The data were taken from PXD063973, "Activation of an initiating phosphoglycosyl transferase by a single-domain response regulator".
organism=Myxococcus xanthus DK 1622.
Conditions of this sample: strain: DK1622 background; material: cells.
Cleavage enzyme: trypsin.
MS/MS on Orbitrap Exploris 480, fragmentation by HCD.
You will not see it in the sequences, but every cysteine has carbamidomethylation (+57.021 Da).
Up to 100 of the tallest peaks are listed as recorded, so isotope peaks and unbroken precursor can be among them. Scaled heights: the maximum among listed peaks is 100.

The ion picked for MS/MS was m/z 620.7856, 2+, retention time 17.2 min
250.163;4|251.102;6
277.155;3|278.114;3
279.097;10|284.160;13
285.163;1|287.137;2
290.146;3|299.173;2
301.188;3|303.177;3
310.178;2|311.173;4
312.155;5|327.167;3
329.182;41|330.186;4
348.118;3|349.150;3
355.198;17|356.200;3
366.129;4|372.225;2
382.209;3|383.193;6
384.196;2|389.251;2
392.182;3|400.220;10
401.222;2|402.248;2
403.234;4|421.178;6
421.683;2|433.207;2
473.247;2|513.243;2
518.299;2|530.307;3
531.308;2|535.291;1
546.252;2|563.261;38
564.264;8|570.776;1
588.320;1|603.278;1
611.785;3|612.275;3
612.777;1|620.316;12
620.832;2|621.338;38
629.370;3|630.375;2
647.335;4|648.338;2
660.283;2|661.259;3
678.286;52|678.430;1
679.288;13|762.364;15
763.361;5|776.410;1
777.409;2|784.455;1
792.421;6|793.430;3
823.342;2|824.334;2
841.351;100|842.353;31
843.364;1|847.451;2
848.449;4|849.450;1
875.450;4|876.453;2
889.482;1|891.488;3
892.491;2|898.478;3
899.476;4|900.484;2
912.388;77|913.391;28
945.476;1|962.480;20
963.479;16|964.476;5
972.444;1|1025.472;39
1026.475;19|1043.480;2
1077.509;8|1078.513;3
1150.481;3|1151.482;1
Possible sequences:
1) YDSLDEETIR: 0.90
Modifications: none
Molecular formula: C52H81N13O22
Intensity explained: 15%
Order taken from the database: T8-R10
Peak assignments: 251.102 (a2); 279.097 (b2); 348.118 (b3-H2O); 366.129 (b3); 372.225 (y3-NH3); 389.251 (y3); 518.299 (y4); 611.785 (precursor-H2O 2+); 612.275 (precursor-NH3 2+); 612.777 (precursor-NH3 2+ M+1); 647.335 (y5); 648.338 (y5 M+1); 762.364 (y6); 763.361 (y6 M+1); 875.450 (y7); 876.453 (y7 M+1); 962.480 (y8); 963.479 (y8 M+1); 964.476 (y8 M+2); 1077.509 (y9); 1078.513 (y9 M+1)
Apparently also in the isolation window: YLDAM[+15.9949]VQVQR (2+, m/z 619.81): 277.155 (b2); 303.177 (y2); 392.182 (b3); 402.248 (y3); 530.307 (y4); 629.370 (y5); 776.410 (y6); 847.451 (y7)